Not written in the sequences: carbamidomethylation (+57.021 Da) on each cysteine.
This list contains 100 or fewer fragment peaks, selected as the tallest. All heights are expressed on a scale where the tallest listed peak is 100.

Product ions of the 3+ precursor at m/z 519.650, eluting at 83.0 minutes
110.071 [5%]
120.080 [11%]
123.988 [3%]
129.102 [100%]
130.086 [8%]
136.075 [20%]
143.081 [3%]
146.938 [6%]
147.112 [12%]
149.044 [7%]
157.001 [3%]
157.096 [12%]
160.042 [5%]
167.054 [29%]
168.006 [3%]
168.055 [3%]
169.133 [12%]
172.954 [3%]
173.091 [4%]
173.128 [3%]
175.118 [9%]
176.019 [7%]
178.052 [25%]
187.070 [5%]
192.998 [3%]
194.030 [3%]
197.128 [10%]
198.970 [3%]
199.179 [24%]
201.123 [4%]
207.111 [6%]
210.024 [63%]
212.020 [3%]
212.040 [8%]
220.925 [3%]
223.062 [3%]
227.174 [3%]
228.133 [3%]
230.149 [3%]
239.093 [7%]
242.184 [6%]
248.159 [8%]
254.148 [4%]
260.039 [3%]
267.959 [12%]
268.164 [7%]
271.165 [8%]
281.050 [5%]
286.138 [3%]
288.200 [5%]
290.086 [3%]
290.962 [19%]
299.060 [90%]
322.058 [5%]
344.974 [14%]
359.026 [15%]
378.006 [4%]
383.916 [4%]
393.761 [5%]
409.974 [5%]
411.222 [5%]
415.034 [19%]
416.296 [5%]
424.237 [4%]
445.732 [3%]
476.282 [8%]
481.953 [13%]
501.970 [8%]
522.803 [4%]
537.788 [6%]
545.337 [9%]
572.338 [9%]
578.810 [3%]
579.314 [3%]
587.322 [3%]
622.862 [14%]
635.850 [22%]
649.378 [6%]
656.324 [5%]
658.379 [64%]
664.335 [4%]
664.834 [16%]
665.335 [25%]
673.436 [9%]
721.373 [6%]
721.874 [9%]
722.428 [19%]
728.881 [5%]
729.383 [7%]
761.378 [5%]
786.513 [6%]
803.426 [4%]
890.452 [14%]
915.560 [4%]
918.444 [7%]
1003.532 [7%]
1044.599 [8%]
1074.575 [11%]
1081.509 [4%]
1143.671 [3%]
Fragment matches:
175.118  y1
288.200  y2
416.296  y3
545.337  y4
673.436  y5
786.513  y6
393.761  y6^2
915.560  y7
1044.599  y8
522.803  y8^2
1143.671  y9
572.338  y9^2
622.862  y10^2
658.379  y11^2
722.428  y12^2
481.953  y12^3
242.184  b2
649.378  y11-18^2
Proposed peptides: {"IKATVEELKEKLR": "99%"}
PTMs: none
Molecular formula: C69H125N19O21
Calculated mass: 1555.9297 Da
Backbone bonds with an ion: 12 of 12
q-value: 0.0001
Order not shown by the fragments: none
Likely co-fragmented peptide: VGEPVALSEEERLK, charge 3, m/z 519.28; its peaks: y1 147.112, b2 157.096, b3 286.138, y6 803.426, y7 890.452, y8 1003.532, y9 1074.575

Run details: Organisms in this study: Homo sapiens and Mus musculus. Digest: trypsin. Spectra from Q Exactive.